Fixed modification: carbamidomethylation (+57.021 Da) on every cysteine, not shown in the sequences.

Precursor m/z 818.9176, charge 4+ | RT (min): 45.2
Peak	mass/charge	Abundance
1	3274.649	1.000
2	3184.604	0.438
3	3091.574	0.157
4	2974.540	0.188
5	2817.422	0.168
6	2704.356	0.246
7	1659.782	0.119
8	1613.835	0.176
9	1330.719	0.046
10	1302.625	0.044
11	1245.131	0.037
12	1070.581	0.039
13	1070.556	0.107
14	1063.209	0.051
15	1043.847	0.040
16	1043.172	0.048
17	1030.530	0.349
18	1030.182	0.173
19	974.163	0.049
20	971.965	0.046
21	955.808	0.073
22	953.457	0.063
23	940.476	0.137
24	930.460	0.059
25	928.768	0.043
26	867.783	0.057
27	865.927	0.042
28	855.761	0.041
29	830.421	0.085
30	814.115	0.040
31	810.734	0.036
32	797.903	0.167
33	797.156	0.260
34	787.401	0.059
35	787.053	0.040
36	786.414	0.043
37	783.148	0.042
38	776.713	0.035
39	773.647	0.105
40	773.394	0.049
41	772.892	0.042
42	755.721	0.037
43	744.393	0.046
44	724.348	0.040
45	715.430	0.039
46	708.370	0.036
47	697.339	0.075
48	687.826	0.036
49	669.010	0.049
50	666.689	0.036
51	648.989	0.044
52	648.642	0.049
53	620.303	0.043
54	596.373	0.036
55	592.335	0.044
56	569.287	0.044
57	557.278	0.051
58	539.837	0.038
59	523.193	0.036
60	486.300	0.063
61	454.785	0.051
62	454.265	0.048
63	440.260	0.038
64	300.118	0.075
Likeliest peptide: SPN(deam)GVLPEIVERDDHPWFIGVQYHPELK (prob. 0.85)
Modified residues: deamidation on N3
Elemental formula: C151H222N38O44
Calculated mass: 3271.6302 Da
From protein: CTP synthase (pyrG, B8GW64)
Residues: 499-526
Species: Caulobacter vibrioides
What each peak is:
  300.118 b3
  486.300 y4
  569.287 b6
  592.335 y10²⁺
  697.339 b18³⁺
  772.892 y26⁴⁺
  786.414 y6
  787.053 b21³⁺
  797.156 y27⁴⁺
  971.965 b17²⁺
  1030.182 y26³⁺
  1070.556 y9
  1330.719 y11
  1613.835 y13
  1659.782 b15
  2704.356 y22
  2817.422 y23

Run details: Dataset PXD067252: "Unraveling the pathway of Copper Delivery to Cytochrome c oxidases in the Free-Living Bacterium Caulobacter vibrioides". Taxon: Caulobacter vibrioides NA1000. The protein sample was treated with trypsin for digestion. The mass spectrometer used for acquisition was timsTOF Pro.